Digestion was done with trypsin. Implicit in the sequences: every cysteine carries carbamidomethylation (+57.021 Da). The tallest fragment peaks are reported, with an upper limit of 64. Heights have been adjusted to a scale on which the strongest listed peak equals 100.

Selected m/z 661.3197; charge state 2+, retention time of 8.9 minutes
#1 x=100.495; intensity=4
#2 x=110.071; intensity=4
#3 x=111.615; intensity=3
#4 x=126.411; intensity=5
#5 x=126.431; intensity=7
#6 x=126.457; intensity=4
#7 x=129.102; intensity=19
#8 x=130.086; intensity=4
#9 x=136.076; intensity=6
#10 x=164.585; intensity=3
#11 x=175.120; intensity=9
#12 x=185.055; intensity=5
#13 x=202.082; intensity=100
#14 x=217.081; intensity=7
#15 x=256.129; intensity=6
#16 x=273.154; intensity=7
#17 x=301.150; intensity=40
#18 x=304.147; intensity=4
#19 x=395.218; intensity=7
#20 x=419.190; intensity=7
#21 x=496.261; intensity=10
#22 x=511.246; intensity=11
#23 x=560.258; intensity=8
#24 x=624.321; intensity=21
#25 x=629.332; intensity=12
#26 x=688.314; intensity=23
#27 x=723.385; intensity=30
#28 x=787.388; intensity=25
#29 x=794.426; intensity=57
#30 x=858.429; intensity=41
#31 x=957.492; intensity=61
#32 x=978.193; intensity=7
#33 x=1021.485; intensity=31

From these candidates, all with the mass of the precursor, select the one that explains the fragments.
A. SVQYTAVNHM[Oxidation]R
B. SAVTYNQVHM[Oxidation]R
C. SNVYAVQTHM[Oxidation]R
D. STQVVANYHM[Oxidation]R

C fits best.

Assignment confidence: 99%
Annotated peaks: 202.08 is b2; 957.49 is y8-CH4SO; 794.43 is y7-CH4SO; 858.43 is y7; 301.15 is b3; 1021.49 is y8; 723.39 is y6-CH4SO; 787.39 is y6; 688.31 is y5; 624.32 is y5-CH4SO; 511.25 is y8(2+); 496.26 is y4-CH4SO; 175.12 is y1; 560.26 is y4; 273.15 is a3; 136.08 is imm(Y); 185.06 is b2-NH3; 110.07 is imm(H)